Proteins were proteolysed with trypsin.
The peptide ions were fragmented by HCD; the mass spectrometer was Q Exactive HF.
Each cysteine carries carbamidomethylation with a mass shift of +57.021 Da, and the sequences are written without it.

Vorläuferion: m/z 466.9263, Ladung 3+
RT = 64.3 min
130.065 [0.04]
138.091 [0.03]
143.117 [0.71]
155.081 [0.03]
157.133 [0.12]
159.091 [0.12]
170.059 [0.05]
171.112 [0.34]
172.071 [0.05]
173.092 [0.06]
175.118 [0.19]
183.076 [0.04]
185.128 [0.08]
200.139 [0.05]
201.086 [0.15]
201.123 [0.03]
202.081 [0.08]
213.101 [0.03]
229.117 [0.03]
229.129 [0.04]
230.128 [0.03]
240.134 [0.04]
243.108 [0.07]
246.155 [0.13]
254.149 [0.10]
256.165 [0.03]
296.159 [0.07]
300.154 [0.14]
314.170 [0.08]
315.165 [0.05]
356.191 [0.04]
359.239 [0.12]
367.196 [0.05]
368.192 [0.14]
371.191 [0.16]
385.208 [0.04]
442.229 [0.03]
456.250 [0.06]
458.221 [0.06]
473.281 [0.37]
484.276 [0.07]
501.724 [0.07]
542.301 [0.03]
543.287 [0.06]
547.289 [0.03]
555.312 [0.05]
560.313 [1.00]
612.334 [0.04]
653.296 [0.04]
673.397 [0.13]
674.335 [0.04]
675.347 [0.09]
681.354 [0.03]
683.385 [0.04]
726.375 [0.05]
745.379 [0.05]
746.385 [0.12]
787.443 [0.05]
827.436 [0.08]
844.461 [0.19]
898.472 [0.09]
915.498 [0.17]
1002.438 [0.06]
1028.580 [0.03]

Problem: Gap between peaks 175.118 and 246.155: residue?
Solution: The match is alanine (A): gap 71.037, residue mass 71.037.

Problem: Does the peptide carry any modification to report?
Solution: No, none to report.

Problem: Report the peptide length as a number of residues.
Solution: Peptide length = 14 residues.

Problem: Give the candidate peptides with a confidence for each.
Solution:
* AVEALAGNISNLAR - 99%

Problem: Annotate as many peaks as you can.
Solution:
560.31 y5+
143.12 a2+
473.28 y4+
171.11 b2+
844.46 y8+
175.12 y1+
915.50 y9+
371.19 b4+
201.09 int(EA)
300.15 b3+
246.16 y2+
673.40 y6+
157.13 int(AL-CO)
359.24 y3+
898.47 y9-NH3+
185.13 int(AL)
827.44 y8-NH3+
314.17 int(EAL)
202.08 int(SN)
243.11 int(AGN)
484.28 b5+
296.16 int(EAL-H2O)
173.09 int(EA-CO)
543.29 y5-NH3+
172.07 int(GN)
726.38 b8+
315.17 int(NIS)
787.44 y7+
555.31 b6+
183.08 int(EA-H2O)
385.21 int(EALA)
612.33 b7+
356.19 int(LAGN)
229.13 y2-NH3+
201.12 int(IS)
1028.58 y10+
542.30 y5-H2O+
256.17 int(ALA)
229.12 int(VE)

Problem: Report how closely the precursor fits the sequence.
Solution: Calc. m/z 466.9282, error -4.0 ppm.